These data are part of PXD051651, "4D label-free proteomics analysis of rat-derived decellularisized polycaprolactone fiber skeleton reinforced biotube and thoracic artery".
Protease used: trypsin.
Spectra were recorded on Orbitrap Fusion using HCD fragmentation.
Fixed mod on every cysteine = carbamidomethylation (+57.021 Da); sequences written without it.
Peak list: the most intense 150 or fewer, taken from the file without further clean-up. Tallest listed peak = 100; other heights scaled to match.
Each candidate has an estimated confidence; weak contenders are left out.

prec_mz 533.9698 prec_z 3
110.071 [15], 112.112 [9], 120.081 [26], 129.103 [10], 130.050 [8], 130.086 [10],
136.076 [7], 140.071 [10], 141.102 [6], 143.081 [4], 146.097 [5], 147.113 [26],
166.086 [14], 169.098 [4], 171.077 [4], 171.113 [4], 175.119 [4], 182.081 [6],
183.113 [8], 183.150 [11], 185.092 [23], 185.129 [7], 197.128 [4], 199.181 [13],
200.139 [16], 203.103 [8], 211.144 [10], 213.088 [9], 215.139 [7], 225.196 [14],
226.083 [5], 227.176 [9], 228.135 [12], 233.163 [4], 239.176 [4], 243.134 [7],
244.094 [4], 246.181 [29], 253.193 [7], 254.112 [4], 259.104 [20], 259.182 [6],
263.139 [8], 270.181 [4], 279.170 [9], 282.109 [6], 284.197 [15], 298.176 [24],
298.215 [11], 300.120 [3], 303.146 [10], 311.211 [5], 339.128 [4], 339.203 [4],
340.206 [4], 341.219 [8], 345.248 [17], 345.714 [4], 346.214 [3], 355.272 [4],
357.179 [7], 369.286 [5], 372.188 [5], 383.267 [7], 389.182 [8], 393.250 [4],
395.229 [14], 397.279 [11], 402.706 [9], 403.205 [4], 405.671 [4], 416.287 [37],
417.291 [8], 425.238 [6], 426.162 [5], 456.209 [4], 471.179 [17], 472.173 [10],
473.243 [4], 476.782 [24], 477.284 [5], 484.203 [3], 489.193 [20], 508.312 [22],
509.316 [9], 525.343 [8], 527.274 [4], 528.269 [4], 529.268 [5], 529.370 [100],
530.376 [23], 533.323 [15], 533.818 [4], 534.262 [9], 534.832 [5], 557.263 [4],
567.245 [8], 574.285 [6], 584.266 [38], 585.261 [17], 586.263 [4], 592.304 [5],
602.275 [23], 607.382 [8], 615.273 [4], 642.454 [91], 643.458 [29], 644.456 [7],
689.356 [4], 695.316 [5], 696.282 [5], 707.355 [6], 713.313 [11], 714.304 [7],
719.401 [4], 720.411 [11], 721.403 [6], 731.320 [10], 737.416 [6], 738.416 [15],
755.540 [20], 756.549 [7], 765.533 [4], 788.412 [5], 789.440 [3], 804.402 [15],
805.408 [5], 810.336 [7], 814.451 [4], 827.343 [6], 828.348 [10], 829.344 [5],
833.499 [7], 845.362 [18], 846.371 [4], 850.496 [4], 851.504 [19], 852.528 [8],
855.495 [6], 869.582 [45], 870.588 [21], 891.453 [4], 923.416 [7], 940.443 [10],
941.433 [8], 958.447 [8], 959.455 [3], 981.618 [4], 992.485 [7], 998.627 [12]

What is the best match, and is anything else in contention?
ETSGNLENLLLAVVK (99%)

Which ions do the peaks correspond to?
129.103 → y1-H2O
130.086 → y1-NH3
147.113 → y1
171.113 → internal AV
185.129 → internal LA
199.181 → internal LL-CO
200.139 → internal NL-CO
203.103 → a2
213.088 → b2-H2O
215.139 → internal LE-CO
226.083 → internal EN-H2O
227.176 → internal LL
228.135 → internal NL
243.134 → internal LE
244.094 → internal EN
246.181 → y2
259.104 → internal SGN
270.181 → internal AVV
284.197 → internal LAV
298.215 → internal LLA
300.120 → b3-H2O
341.219 → internal NLL
345.248 → y3
357.179 → internal NLE
372.188 → internal SGNL
383.267 → internal LAVV
397.279 → internal LLAV
416.287 → y4
417.291 → y4 M+1
471.179 → b5-H2O
489.193 → b5
529.370 → y5
530.376 → y5 M+1
574.285 → a6
584.266 → b6-H2O
602.275 → b6
642.454 → y6
643.458 → y6 M+1
644.456 → y6 M+2
713.313 → b7-H2O
731.320 → b7
755.540 → y7
756.549 → y7 M+1
845.362 → b8
846.371 → b8 M+1
869.582 → y8
870.588 → y8 M+1
940.443 → b9-H2O
958.447 → b9
959.455 → b9 M+1
998.627 → y9

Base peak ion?
The annotation at m/z 529.370 is y5, which stands for the last 5 residues (LAVVK), charge 1+.

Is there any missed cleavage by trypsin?
No site was missed.

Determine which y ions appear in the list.
y1, y2, y3, y4, y5, y6, y7, y8 and y9.